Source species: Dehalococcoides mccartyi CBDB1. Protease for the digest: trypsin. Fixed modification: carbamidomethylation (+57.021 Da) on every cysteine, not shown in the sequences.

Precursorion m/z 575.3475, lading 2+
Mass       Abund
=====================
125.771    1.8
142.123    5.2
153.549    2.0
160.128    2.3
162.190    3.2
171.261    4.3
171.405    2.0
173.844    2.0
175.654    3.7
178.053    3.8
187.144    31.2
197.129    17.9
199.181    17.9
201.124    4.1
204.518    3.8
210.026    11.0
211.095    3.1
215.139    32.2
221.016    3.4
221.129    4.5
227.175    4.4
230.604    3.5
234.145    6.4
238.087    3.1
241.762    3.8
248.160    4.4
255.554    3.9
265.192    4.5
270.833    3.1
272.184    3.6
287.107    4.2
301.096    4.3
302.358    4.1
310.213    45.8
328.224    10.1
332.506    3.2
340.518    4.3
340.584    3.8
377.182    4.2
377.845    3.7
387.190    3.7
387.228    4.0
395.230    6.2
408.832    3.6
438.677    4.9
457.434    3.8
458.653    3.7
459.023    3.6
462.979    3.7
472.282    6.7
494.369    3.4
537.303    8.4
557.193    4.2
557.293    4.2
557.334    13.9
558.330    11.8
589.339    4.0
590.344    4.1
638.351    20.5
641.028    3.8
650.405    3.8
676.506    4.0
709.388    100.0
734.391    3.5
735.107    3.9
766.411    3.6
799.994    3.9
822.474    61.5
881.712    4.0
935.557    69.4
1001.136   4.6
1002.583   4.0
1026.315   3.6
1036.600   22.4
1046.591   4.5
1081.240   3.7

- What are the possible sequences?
  ITLIATGFVSK [near certain, 99%]

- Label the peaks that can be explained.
  234.15 y2 | 537.30 y5 | 638.35 y6 | 709.39 y7 | 822.47 y8 | 935.56 y9 | 1036.60 y10 | 215.14 b2 | 328.22 b3 | 197.13 b2-H2O | 310.21 b3-H2O | 187.14 a2 | 199.18 int. LI-CO | 227.18 int. LI | 377.18 int. ATGF

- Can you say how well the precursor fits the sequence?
  Using the theoretical m/z of 575.3475, one obtains an error of -0.1 ppm.

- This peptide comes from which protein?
  Cell division protein FtsZ (CVH13_01185, A0A2J1DVT5), residues 130 to 140; number of other genes with the same peptide: 1.

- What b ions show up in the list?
  b2 and b3.

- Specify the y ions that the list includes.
  y2, y5, y6, y7, y8, y9 and y10.